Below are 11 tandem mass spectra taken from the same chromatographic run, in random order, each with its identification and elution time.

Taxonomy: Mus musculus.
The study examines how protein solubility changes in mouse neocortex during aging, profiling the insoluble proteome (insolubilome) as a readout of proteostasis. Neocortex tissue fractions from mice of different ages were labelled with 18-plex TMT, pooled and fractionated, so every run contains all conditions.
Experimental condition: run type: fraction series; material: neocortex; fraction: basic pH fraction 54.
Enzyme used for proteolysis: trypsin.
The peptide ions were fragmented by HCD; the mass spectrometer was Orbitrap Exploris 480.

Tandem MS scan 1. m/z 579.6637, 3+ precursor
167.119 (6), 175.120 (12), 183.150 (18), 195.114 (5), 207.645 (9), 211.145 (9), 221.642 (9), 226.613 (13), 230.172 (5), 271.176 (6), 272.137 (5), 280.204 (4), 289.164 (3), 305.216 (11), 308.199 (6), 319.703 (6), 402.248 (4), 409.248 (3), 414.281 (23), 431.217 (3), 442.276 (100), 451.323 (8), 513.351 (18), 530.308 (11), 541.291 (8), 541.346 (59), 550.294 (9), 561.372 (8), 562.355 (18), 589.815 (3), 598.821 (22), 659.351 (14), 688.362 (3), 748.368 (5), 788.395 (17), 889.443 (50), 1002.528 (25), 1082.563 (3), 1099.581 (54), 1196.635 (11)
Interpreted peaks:
- internal PP-CO, 167.119
- y1, 175.120
- internal PL-CO, 183.150
- internal PP, 195.114
- internal PL, 211.145
- b1^2, 221.642
- b2^2, 271.176
- y2-NH3, 272.137
- y2, 289.164
- tag ion, 305.216
- internal PPL, 308.199
- b3^2, 319.703
- y3, 402.248
- internal PPLT, 409.248
- a1, 414.281
- b1, 442.276
- a2, 513.351
- y4, 530.308
- y9-H2O^2, 541.291
- b2, 541.346
- y9^2, 550.294
- y10-H2O^2, 589.815
- y10^2, 598.821
- y5, 659.351
- y6, 788.395
- y7, 889.443
- y8, 1002.528
- y9-NH3, 1082.563
- y9, 1099.581
- y10, 1196.635
Suggested sequence: [TMTpro]-HVPPLTEEQLNR
Chance of being right: 0.99
RT: 53.2 min

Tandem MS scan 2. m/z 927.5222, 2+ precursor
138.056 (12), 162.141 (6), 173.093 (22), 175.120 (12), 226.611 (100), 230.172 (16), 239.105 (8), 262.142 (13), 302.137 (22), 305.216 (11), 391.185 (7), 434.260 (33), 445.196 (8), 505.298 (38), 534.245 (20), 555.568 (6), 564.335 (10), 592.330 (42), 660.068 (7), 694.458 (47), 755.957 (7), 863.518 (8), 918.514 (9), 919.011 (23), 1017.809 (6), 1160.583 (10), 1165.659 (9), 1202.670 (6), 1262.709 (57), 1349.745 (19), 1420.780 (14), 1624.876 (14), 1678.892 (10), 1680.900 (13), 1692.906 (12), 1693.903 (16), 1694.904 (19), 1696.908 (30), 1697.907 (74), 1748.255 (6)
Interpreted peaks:
- y1, 175.120
- tag ion, 305.216
- b1, 434.260
- b2, 505.298
- a3, 564.335
- b3, 592.330
- y3, 694.458
- parent-H2O^2, 918.514
- parent-NH3^2, 919.011
- b9, 1160.583
- y8, 1165.659
- y9, 1262.709
- y10, 1349.745
- y11, 1420.780
Suggested sequence: [TMTpro]-EASPPTSADK[TMTpro]SR
Chance of being right: 0.99
RT: 23.4 min

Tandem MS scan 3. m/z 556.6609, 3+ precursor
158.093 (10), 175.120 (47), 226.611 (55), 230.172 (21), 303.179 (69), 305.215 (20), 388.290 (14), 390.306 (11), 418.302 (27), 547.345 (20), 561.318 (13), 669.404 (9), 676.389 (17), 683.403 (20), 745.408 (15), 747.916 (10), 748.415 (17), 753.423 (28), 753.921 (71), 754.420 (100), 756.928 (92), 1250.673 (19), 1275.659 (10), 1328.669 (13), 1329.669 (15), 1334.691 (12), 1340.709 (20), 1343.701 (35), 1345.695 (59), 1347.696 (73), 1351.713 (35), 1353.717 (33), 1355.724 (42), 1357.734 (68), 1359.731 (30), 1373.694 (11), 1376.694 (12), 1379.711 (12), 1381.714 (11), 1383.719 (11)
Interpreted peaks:
- y1-NH3, 158.093
- y1, 175.120
- y2, 303.179
- tag ion, 305.215
- a1, 390.306
- b1, 418.302
- b2, 547.345
- y6^2, 561.318
- b3, 676.389
- b6^2, 683.403
- y7, 1250.673
Suggested sequence: [TMTpro]-IEEQK[TMTpro]EQR
Chance of being right: 0.99
RT: 24.9 min

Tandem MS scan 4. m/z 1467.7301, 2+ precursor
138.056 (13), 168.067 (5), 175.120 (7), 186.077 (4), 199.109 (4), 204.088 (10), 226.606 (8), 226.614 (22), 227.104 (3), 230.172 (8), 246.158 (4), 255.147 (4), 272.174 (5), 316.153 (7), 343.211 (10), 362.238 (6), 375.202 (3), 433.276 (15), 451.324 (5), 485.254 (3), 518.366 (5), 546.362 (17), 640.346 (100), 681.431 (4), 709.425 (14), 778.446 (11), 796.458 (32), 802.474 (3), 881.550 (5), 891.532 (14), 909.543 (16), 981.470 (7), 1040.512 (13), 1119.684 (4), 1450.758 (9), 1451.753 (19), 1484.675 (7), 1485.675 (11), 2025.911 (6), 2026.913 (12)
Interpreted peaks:
- y1, 175.120
- internal TP, 199.109
- internal PE, 227.104
- y2-NH3, 255.147
- y2, 272.174
- y3, 343.211
- b1, 362.238
- b2, 433.276
- a3, 518.366
- b3, 546.362
- y6, 640.346
- a4, 681.431
- b4, 709.425
- b5-H2O, 778.446
- b5, 796.458
- a6, 881.550
- b6-H2O, 891.532
- b6, 909.543
- y9, 981.470
- b8, 1119.684
- y16, 1484.675
- y16 13C, 1485.675
- y21, 2025.911
- y21 13C, 2026.913
Suggested sequence: [TMTpro]-GAIYSIPISEDGGGGSSTPEDPAEAPR
Chance of being right: 0.99
RT: 90.4 min

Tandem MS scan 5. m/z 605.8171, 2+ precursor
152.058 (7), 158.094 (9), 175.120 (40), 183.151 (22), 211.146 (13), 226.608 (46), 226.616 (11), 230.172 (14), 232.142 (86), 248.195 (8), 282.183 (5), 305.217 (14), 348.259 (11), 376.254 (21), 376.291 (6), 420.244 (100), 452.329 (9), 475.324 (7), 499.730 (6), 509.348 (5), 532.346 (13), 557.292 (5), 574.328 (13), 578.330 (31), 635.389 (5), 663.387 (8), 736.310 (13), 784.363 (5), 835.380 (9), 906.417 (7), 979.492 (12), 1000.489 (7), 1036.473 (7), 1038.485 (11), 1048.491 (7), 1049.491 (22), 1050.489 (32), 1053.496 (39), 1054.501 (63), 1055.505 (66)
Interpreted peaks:
- y1-NH3, 158.094
- y1, 175.120
- y2, 232.142
- tag ion, 305.217
- a1, 348.259
- b1, 376.254
- b2, 475.324
- b3, 532.346
- a4, 635.389
- b4, 663.387
- y7, 736.310
- y8, 835.380
- b7, 979.492
Suggested sequence: [TMTpro]-AVGMSNDGR
Chance of being right: 0.99
RT: 20.7 min

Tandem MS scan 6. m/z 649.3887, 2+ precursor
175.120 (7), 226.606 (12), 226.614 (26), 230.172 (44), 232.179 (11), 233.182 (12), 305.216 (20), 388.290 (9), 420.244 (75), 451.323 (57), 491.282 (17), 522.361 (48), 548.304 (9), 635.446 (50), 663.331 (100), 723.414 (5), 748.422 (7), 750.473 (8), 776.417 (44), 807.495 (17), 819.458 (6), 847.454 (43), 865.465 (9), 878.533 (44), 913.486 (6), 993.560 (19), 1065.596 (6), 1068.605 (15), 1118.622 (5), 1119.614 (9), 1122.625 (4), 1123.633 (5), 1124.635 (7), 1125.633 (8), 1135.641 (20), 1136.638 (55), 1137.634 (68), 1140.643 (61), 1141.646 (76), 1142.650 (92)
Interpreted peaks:
- tag ion, 305.216
- b1, 420.244
- y1, 451.323
- b2, 491.282
- y2, 522.361
- b3, 548.304
- y3, 635.446
- b4, 663.331
- a5, 748.422
- y4, 750.473
- b5, 776.417
- y5, 807.495
- a6, 819.458
- b6, 847.454
- y6, 878.533
Suggested sequence: [TMTpro]-DAGDLAK[TMTpro]
Chance of being right: 0.99
RT: 47.9 min

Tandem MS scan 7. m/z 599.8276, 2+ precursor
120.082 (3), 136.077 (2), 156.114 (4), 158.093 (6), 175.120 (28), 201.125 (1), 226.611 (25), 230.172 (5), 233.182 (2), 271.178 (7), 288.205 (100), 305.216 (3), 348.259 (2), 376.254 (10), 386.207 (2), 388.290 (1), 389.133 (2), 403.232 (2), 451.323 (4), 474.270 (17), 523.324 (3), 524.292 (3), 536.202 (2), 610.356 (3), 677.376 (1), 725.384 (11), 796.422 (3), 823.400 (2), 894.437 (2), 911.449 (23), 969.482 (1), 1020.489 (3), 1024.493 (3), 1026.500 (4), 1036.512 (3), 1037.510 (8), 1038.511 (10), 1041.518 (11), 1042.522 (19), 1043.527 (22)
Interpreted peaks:
- Imm-F, 120.082
- y1-NH3, 158.093
- y1, 175.120
- y2-NH3, 271.178
- y2, 288.205
- tag ion, 305.216
- a1, 348.259
- b1, 376.254
- y3-NH3, 386.207
- internal SDAD, 389.133
- y3, 403.232
- y4, 474.270
- b2, 523.324
- b3, 610.356
- b4, 725.384
- b5, 796.422
- y7, 823.400
- b6, 911.449
Suggested sequence: [TMTpro]-AFSDADLR
Chance of being right: 0.99
RT: 58.3 min

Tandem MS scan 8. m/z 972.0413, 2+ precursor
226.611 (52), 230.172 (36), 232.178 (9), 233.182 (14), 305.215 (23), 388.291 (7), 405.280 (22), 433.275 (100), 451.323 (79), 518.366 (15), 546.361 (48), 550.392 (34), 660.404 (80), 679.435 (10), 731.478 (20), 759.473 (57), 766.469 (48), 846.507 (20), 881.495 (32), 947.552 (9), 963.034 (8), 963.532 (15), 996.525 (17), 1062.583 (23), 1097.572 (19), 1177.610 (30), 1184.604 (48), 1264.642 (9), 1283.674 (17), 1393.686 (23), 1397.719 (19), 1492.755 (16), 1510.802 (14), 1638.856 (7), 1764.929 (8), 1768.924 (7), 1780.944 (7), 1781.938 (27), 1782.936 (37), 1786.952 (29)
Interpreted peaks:
- tag ion, 305.215
- a1, 405.280
- b1, 433.275
- y1, 451.323
- a2, 518.366
- b2, 546.361
- y2, 550.392
- b3, 660.404
- y3, 679.435
- a4, 731.478
- b4, 759.473
- y4, 766.469
- b5, 846.507
- y5, 881.495
- b6, 947.552
- parent-H2O^2, 963.034
- parent-NH3^2, 963.532
- y6, 996.525
- b7, 1062.583
- y7, 1097.572
- b8, 1177.610
- y8, 1184.604
- b9, 1264.642
- y9, 1283.674
- b10, 1393.686
- y10, 1397.719
- b11, 1492.755
- y11, 1510.802
Suggested sequence: [TMTpro]-QINVSTDDSEVK[TMTpro]
Chance of being right: 0.99
RT: 70.4 min

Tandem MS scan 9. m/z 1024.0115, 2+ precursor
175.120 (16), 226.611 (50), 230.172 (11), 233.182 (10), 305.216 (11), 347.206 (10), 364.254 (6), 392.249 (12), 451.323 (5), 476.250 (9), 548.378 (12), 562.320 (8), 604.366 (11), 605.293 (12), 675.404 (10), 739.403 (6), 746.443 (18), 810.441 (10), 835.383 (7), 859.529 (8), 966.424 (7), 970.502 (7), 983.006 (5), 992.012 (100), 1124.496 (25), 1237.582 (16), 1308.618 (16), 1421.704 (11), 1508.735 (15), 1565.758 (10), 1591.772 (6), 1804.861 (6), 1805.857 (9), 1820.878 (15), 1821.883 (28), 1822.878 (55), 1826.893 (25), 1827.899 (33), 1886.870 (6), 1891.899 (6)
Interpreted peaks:
- y1, 175.120
- tag ion, 305.216
- y3, 347.206
- a1, 364.254
- b1, 392.249
- y4, 476.250
- b3-CH4SO, 562.320
- y5, 605.293
- b4-CH4SO, 675.404
- b4, 739.403
- b5-CH4SO, 746.443
- b5, 810.441
- y7, 835.383
- b6-CH4SO, 859.529
- y8, 966.424
- parent-CH4SO^2, 992.012
- y10, 1124.496
- y11, 1237.582
- y12, 1308.618
- y13, 1421.704
- y14, 1508.735
- y15-CH4SO, 1591.772
Suggested sequence: [TMTpro]-SM[Oxidation]SLALGTMTEEETAR
Chance of being right: 0.99
RT: 85.3 min

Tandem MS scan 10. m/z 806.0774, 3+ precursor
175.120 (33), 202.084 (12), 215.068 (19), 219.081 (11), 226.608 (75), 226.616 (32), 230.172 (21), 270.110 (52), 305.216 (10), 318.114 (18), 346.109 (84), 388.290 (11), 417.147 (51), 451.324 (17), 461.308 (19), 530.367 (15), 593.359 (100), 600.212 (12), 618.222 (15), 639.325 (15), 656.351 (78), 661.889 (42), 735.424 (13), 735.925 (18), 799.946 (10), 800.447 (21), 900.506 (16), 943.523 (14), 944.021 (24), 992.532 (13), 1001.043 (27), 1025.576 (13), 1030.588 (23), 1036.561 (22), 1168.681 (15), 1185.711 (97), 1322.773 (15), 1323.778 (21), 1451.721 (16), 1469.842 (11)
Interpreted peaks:
- y1, 175.120
- internal NS, 202.084
- b2, 215.068
- tag ion, 305.216
- a3, 318.114
- b3, 346.109
- b4, 417.147
- internal PK[TMTpro], 530.367
- y7^2, 593.359
- b6-H2O, 600.212
- b6, 618.222
- y5-NH3, 639.325
- y5, 656.351
- y8^2, 661.889
- y9^2, 735.424
- y9^2 13C, 735.925
- y10^2, 799.946
- y13^2, 943.523
- y13^2 13C, 944.021
- y7-NH3, 1168.681
- y7, 1185.711
- y8, 1322.773
- y8 13C, 1323.778
- y9, 1469.842
Suggested sequence: [Acetyl]-GDMANSSIEFHPK[TMTpro]PQQQR
Chance of being right: 0.99
RT: 61.8 min

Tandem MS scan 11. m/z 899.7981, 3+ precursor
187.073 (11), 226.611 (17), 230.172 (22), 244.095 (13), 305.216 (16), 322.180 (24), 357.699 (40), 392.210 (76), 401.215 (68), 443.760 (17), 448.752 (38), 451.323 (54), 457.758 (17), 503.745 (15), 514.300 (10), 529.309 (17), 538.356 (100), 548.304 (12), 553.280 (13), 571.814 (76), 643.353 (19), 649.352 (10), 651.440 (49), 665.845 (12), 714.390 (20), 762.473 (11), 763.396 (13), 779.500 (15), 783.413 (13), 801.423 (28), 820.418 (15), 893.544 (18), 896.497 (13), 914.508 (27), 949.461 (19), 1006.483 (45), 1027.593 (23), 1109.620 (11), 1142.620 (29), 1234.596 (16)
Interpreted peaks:
- internal GE, 187.073
- internal EN, 244.095
- tag ion, 305.216
- b3^2, 322.180
- b4^2, 357.699
- b5-H2O^2, 392.210
- b5^2, 401.215
- b6-H2O^2, 448.752
- y1, 451.323
- b6^2, 457.758
- b7^2, 514.300
- b2, 529.309
- y2, 538.356
- b8^2, 571.814
- b3, 643.353
- y3, 651.440
- b10^2, 665.845
- b4, 714.390
- y4-NH3, 762.473
- y4, 779.500
- b5-H2O, 783.413
- b5, 801.423
- y5, 893.544
- b6-H2O, 896.497
- b6, 914.508
- b7, 1027.593
- y7, 1109.620
- b8, 1142.620
Suggested sequence: [TMTpro]-SHNASIIDMGEESENQLSK[TMTpro]
Chance of being right: 0.99
RT: 87.2 min